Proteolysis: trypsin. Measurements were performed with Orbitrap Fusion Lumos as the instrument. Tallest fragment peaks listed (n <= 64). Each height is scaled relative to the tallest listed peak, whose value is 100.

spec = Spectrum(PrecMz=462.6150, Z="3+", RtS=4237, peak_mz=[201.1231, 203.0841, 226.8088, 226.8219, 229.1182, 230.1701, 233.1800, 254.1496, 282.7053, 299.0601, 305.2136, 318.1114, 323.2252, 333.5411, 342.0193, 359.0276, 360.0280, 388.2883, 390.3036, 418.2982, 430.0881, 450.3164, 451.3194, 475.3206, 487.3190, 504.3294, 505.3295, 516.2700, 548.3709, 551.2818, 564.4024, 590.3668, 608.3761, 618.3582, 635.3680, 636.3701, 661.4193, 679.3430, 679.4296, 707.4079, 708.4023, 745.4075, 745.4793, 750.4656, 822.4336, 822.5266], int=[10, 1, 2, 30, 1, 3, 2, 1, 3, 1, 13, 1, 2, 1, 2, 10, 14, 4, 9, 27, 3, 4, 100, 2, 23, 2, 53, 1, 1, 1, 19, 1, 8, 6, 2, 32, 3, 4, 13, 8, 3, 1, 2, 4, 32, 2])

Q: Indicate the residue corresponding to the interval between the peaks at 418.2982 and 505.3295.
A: The two peaks differ by 87.0313; this matches serine (S), residue mass 87.0320.

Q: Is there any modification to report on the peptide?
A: Yes. To be listed: a TMTpro tag on the N-terminus and a TMTpro tag on K7.

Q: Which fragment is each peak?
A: y1 at 451.3194; y2 at 564.4024; y2^2+ at 282.7053; y3 at 679.4296; y4 at 750.4656; b1 at 418.2982; b2 at 505.3295; b3 at 636.3701; b4 at 707.4079; b5 at 822.4336; y3-H2O at 661.4193; b2-H2O at 487.3190; b3-H2O at 618.3582; a1 at 390.3036; a3 at 608.3761; int(DL-CO) at 201.1231; int(MA) at 203.0841; int(DL) at 229.1182; int(MAD) at 318.1114; intact tag at 305.2136

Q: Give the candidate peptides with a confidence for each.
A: [TMTpro]-ISMADLK[TMTpro] (99%)

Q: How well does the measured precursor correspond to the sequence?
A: m/z calculated: 462.6154. Resulting error: -1.0 ppm.

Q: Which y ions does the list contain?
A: y1, y2, y3 and y4.

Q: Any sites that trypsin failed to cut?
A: No site was missed.